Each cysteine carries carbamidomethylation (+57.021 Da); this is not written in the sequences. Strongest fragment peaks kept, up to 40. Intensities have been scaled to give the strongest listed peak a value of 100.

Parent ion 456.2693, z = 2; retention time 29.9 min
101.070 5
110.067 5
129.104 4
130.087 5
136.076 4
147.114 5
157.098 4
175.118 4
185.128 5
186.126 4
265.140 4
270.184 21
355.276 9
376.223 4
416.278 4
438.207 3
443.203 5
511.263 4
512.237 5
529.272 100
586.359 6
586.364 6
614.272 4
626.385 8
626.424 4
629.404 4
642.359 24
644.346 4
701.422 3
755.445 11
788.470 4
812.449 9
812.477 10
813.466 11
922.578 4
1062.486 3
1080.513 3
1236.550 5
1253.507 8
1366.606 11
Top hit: VGLLPQER
Confidence: 99%
Modified residues: none
Calculated mass: 910.5236 Da
Backbone bonds with an ion: 5 of 7
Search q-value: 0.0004
Measured neutral mass: 910.524 Da
Residues whose order the peaks leave open: P5-E7
Fragment ions:
mz,ion
529.272,y4+
642.359,y5+
270.184,b3+
755.445,y6+
812.449,y7+
101.070,imm(Q)
512.237,y4-NH3+
157.098,b2+
175.118,y1+
511.263,y4-H2O+
129.104,a2+
265.140,y4++

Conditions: Digest: trypsin. Instrument = Orbitrap Fusion.